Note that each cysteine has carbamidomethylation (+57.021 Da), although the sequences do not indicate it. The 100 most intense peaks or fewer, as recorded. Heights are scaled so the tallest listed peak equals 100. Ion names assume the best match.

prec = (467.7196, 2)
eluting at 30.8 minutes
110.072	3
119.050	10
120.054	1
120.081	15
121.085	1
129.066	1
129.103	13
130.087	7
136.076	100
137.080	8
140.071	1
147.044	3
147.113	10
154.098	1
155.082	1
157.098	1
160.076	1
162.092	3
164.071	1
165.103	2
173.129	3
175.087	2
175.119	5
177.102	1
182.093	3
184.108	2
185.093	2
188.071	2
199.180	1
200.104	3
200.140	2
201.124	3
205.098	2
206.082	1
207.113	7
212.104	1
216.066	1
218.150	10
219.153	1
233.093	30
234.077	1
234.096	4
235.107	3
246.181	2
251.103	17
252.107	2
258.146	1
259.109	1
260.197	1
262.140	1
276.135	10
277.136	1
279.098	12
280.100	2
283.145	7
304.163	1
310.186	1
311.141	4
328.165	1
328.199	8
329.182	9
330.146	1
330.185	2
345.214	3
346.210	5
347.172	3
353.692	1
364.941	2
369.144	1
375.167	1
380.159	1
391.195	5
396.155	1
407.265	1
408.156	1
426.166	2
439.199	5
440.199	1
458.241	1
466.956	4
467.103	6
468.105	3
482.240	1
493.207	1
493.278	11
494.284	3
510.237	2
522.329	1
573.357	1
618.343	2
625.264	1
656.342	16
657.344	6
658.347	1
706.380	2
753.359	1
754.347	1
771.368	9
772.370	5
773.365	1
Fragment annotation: 147.113 is y1, 218.150 is y2, 346.210 is y3, 493.278 is y4, 656.342 is y5, 771.368 is y6, 279.098 is b2, 129.103 is y1-H2O, 130.087 is y1-NH3, 200.140 is y2-H2O, 201.124 is y2-NH3, 328.199 is y3-H2O, 329.182 is y3-NH3, 753.359 is y6-H2O, 754.347 is y6-NH3, 251.103 is a2, 200.104 is QA internal, 276.135 is FQ internal, 283.145 is YF-CO internal, 311.141 is YF internal, 347.172 is FQA internal, 426.166 is DYF internal, 439.199 is YFQ internal, 510.237 is YFQA internal, 120.081 is imm. F, 136.076 is imm. Y, 121.085 is imm. F iso1, 137.080 is imm. Y iso1, 219.153 is y2 iso1, 252.107 is a2 iso1, 277.136 is FQ internal iso1, 280.100 is b2 iso1, 330.185 is y3-NH3 iso1, 440.199 is YFQ internal iso1, 494.284 is y4 iso1, 657.344 is y5 iso1, 658.347 is y5 iso2, 772.370 is y6 iso1
Possible peptides:
#1 YDYFQAK	0.99
Modified residues: none
Elemental formula: C45H59N9O13
Monoisotopic mass: 933.4232 Da
Mass error: +1.5 ppm
Share of listed intensity explained: 69%
Order not fixed by the main ion series: none

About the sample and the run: The sample is from Homo sapiens. Ion dissociation was performed by HCD.